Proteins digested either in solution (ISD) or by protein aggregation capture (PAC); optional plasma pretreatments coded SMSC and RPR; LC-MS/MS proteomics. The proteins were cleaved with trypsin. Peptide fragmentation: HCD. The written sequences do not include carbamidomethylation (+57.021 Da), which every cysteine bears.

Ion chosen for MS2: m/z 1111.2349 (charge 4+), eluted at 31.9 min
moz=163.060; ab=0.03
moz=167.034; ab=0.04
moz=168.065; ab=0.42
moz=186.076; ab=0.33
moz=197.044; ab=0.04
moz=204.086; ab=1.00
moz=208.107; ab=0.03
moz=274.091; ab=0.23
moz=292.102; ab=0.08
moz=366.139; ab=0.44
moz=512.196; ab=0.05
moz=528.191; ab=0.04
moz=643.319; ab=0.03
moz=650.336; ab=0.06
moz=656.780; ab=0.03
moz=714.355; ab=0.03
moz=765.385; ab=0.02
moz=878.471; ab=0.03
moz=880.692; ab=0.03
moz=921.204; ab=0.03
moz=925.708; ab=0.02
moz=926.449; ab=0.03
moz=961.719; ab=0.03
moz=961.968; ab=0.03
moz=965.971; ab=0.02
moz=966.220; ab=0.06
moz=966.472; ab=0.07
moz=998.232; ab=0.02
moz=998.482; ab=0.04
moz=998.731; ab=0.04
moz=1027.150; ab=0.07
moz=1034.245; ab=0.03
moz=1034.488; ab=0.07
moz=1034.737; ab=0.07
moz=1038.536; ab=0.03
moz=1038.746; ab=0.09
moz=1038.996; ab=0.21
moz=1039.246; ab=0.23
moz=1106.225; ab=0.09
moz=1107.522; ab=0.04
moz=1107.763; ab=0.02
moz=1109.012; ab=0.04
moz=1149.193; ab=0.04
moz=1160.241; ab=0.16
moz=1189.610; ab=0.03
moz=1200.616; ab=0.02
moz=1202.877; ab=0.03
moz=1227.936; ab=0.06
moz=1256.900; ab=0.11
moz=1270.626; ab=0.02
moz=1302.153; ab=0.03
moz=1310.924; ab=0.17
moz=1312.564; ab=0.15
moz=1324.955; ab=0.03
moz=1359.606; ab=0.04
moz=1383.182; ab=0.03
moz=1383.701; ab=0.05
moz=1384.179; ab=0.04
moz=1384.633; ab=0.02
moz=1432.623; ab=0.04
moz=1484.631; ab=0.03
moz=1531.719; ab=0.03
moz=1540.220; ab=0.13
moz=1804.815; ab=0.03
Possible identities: no confident match
Neutral mass: 4440.910 Da